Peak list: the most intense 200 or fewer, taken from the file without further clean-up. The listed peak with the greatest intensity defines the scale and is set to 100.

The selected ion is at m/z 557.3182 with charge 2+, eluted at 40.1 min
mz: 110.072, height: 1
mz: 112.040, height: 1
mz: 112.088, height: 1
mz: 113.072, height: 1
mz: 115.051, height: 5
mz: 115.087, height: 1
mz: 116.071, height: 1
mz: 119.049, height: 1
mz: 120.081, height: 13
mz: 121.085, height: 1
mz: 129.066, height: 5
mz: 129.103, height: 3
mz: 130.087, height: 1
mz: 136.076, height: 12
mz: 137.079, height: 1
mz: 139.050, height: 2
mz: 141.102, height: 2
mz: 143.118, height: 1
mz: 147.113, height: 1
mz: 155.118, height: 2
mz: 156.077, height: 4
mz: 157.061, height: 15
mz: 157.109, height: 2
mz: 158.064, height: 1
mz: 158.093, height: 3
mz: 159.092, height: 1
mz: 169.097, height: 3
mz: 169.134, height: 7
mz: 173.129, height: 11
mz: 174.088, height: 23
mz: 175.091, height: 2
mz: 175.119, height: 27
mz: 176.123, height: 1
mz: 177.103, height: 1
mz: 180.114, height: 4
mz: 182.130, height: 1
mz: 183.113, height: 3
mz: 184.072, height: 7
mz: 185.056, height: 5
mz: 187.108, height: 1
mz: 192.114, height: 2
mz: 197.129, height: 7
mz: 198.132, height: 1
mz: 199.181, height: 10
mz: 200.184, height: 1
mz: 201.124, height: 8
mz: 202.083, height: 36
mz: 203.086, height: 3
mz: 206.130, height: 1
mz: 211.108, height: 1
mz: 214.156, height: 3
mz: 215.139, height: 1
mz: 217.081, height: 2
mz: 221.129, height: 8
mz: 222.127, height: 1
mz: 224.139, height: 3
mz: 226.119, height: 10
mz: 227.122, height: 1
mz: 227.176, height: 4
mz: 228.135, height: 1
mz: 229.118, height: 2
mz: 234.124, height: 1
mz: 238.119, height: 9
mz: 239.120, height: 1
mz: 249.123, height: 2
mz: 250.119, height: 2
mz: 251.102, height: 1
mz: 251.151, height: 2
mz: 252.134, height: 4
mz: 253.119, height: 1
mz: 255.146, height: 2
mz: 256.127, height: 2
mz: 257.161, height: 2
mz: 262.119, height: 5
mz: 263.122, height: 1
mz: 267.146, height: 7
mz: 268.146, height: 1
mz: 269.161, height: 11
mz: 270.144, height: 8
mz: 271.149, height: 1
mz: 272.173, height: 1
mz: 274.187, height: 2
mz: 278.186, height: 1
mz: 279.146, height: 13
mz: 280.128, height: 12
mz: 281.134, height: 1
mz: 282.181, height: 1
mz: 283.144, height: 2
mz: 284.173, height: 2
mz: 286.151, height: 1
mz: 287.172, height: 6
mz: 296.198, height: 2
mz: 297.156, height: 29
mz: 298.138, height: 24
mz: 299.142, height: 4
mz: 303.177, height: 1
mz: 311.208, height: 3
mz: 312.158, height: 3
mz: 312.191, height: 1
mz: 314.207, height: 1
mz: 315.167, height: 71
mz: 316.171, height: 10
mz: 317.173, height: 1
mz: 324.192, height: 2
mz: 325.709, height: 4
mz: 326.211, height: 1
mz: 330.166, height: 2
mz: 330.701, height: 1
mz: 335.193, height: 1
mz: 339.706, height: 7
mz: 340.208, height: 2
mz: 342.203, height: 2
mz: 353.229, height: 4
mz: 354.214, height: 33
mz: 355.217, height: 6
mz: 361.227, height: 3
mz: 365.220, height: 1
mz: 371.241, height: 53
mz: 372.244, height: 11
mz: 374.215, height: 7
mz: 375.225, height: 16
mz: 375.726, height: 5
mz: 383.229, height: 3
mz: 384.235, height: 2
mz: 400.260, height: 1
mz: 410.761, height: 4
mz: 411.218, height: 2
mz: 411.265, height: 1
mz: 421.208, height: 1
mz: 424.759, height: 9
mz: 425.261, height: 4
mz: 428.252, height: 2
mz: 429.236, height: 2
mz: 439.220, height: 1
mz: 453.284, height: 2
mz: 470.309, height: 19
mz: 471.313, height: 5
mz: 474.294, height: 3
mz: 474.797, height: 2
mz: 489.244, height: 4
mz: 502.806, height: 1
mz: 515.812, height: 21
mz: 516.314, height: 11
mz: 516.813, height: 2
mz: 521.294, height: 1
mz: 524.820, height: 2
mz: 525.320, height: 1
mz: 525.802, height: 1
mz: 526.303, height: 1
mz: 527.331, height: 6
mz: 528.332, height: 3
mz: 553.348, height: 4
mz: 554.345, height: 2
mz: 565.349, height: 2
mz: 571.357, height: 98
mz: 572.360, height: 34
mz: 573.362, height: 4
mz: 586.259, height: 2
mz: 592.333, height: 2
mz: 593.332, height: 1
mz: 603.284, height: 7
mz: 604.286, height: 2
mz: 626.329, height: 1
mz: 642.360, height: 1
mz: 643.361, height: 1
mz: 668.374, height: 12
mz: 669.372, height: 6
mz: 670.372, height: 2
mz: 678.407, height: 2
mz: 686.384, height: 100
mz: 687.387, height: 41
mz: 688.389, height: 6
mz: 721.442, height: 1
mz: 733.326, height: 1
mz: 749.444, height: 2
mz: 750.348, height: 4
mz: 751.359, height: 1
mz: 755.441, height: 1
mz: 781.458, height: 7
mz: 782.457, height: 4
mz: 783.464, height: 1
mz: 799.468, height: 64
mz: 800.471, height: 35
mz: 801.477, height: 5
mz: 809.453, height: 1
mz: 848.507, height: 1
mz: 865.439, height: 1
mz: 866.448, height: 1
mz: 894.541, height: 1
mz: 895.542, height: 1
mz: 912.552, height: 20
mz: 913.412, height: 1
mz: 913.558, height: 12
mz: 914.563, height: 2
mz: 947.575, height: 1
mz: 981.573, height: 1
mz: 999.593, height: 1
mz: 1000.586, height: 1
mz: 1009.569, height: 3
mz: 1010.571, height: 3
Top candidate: NSLLDTVPVR
Conf.: near certain
Modified residues: none | Chemical formula: C48H84N14O16 | Precursor mass error: +2.6 ppm | Matched intensity: 70% | Bonds covered: 9 of 9 | Taxon: Homo sapiens | Measured neutral mass: 1112.622 Da | Stretches of unproven order: none
Assignments:
m/z 175.119: y1
m/z 274.187: y2
m/z 371.241: y3
m/z 470.309: y4
m/z 571.357: y5
m/z 686.384: y6
m/z 799.468: y7
m/z 912.552: y8
m/z 999.593: y9
m/z 202.083: b2
m/z 315.167: b3
m/z 428.252: b4
m/z 157.109: y1-H2O
m/z 158.093: y1-NH3
m/z 257.161: y2-NH3
m/z 353.229: y3-H2O
m/z 354.214: y3-NH3
m/z 453.284: y4-NH3
m/z 553.348: y5-H2O
m/z 668.374: y6-H2O
m/z 781.458: y7-H2O
m/z 894.541: y8-H2O
m/z 981.573: y9-H2O
m/z 184.072: b2-H2O
m/z 185.056: b2-NH3
m/z 297.156: b3-H2O
m/z 298.138: b3-NH3
m/z 174.088: a2
m/z 287.172: a3
m/z 169.134: internal VP-CO
m/z 173.129: internal SL-CO
m/z 183.113: internal SL-H2O
m/z 197.129: internal VP
m/z 199.181: internal LL-CO
m/z 201.124: internal SL
m/z 217.081: internal DT
m/z 227.176: internal LL
m/z 229.118: internal LD
m/z 296.198: internal VPV
m/z 312.158: internal LDT-H2O
m/z 314.207: internal SLL
m/z 330.166: internal LDT
m/z 342.203: internal LLD
m/z 429.236: internal SLLD
m/z 112.088: R-NH3 immonium
m/z 175.091: a2 isotope
m/z 176.123: y1 isotope
m/z 198.132: internal VP isotope
m/z 200.184: internal LL-CO isotope
m/z 203.086: b2 isotope
m/z 299.142: b3-NH3 isotope
m/z 316.171: b3 isotope
m/z 317.173: b3 2nd isotope
m/z 355.217: y3-NH3 isotope
m/z 372.244: y3 isotope
m/z 471.313: y4 isotope
m/z 572.360: y5 isotope
m/z 573.362: y5 2nd isotope
m/z 669.372: y6-H2O isotope
m/z 670.372: y6-H2O 2nd isotope
m/z 687.387: y6 isotope
m/z 688.389: y6 2nd isotope
m/z 782.457: y7-H2O isotope
m/z 783.464: y7-H2O 2nd isotope
m/z 800.471: y7 isotope
m/z 801.477: y7 2nd isotope
m/z 895.542: y8-H2O isotope
m/z 913.558: y8 isotope
m/z 914.563: y8 2nd isotope

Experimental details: The analysed material came from Homo sapiens. Method used for fragmentation: HCD.